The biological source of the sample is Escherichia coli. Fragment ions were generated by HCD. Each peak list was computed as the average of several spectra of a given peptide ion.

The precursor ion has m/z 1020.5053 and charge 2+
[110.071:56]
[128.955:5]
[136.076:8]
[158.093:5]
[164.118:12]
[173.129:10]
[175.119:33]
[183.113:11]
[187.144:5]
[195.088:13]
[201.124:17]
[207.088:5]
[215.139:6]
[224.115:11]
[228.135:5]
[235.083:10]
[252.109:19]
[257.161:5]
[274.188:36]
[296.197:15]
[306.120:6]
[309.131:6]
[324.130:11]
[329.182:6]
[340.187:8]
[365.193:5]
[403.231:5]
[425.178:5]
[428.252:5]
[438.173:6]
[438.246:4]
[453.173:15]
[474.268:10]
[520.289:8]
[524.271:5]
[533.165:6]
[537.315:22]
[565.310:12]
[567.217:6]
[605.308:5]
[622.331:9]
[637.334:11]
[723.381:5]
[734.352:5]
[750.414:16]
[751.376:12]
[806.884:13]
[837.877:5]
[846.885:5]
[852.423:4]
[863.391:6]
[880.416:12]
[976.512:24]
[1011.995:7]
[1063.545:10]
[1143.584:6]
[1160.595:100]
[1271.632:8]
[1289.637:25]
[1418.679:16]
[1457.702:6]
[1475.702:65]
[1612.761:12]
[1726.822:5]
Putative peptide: VTLNHGEEPSPELYAEVR
Posterior probability: 99%
Other possibilities: none in contention
PTMs: none
Cleavages seen: 14 of 17
Protein match: Acetyl-coenzyme A synthetase (acs, P27550)
Peak annotations: 1160.595 [y10] | 1475.702 [y13] | 110.071 [immonium H] | 274.188 [y2] | 175.119 [y1] | 1289.637 [y11] | 976.512 [y8] | 537.315 [a5] | 252.109 [internal NH] | 201.124 [b2] | 1418.679 [y12] | 750.414 [y6] | 453.173 [internal HGEE] | 296.197 [b3-H2O] | 195.088 [internal HG] | 806.884 [y14 2+] | 880.416 [b8] | 1612.761 [y14] | 751.376 [b7] | 565.310 [b5] | 183.113 [b2-H2O] | 324.130 [internal HGE] | 637.334 [y5] | 224.115 [internal NH-CO] | 173.129 [a2] | 1063.545 [y9] | 474.268 [y4] | 622.331 [b6] | 136.076 [immonium Y] | 340.187 [internal PEL] | 1271.632 [y11-H2O] | 1011.995 [prec-NH3 2+] | 306.120 [internal HGE-H2O] | 215.139 [internal TL] | 863.391 [b8-NH3] | 438.173 [internal NHGE] | 309.131 [internal NHG] | 1457.702 [y13-H2O] | 329.182 [internal TLN] | 257.161 [y2-NH3] | 228.135 [internal LN] | 734.352 [b7-NH3] | 187.144 [internal TL-CO] | 365.193 [internal LNH] | 403.231 [y3] | 158.093 [y1-NH3] | 428.252 [b4] | 605.308 [b6-NH3] | 524.271 [internal PSPEL] | 723.381 [a7] | 852.423 [a8]